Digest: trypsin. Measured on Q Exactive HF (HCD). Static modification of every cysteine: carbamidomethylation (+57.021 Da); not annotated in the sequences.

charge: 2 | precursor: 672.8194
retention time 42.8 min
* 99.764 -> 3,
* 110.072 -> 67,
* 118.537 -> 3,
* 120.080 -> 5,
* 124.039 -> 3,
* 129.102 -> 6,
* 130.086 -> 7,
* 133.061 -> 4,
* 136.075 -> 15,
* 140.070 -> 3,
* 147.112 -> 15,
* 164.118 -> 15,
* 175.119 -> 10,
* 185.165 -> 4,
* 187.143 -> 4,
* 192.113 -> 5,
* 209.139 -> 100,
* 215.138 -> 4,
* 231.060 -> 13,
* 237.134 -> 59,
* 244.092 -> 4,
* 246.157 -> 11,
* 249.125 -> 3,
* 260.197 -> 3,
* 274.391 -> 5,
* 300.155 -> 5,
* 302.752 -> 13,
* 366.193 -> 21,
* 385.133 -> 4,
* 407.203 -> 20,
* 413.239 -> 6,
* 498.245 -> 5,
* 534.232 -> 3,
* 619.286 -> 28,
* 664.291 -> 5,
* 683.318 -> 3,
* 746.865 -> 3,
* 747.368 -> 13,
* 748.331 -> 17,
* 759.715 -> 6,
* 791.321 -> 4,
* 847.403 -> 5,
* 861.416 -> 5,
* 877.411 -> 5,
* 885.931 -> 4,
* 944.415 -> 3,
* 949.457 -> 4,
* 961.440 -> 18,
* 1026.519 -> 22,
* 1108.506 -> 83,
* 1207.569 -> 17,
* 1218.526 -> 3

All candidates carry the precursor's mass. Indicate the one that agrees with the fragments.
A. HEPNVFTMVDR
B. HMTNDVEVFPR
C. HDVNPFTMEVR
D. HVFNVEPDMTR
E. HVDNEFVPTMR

The answer is HVFNVEPDMTR, option D.

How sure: 99%
Peaks accounted for: 175.119 y1, 407.203 y3, 619.286 y5, 748.331 y6, 847.403 y7, 961.440 y8, 1108.506 y9, 1207.569 y10, 237.134 b2, 498.245 b4, 944.415 y8-NH3, 366.193 b3-H2O, 209.139 a2, 110.072 H immonium, 120.080 F immonium